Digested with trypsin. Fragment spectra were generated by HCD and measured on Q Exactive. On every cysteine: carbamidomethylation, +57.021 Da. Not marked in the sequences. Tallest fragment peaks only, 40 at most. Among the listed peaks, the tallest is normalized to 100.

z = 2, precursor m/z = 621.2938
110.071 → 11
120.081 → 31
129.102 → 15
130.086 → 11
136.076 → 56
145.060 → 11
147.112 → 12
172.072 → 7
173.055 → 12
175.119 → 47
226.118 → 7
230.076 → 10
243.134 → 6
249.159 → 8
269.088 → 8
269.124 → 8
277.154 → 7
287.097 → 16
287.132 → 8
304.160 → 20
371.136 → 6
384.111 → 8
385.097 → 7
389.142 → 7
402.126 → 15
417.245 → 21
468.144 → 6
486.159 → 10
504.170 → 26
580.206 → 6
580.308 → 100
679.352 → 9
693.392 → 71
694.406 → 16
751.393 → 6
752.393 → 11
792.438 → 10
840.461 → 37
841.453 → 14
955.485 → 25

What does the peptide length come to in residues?
Length: 10 residues.

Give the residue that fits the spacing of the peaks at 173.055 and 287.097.
Gap of 114.042 observed, consistent with residue mass 114.043 for asparagine (N).

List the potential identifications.
DGNDFIYIER [99%]

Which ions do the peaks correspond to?
120.081 is Imm-F; 136.076 is Imm-Y; 145.060 is a2; 172.072 is GN internal; 173.055 is b2; 175.119 is y1; 230.076 is ND internal; 243.134 is IE internal; 249.159 is IY-CO internal; 269.088 is b3-H2O; 277.154 is IY internal; 287.097 is b3; 287.132 is y2-NH3; 304.160 is y2; 384.111 is b4-H2O; 385.097 is b4-NH3; 402.126 is b4; 417.245 is y3; 580.308 is y4; 693.392 is y5; 840.461 is y6; 955.485 is y7

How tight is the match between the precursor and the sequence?
m/z calculated: 621.2935. Resulting error: +0.5 ppm.

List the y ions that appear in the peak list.
y1, y2, y3, y4, y5, y6 and y7.

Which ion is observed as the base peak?
Ion: y4. m/z: 580.308. Corresponds to the last 4 residues (YIER), charge 1+.

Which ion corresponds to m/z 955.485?
m/z 955.485: y7, the last 7 residues (DFIYIER), charge 1+.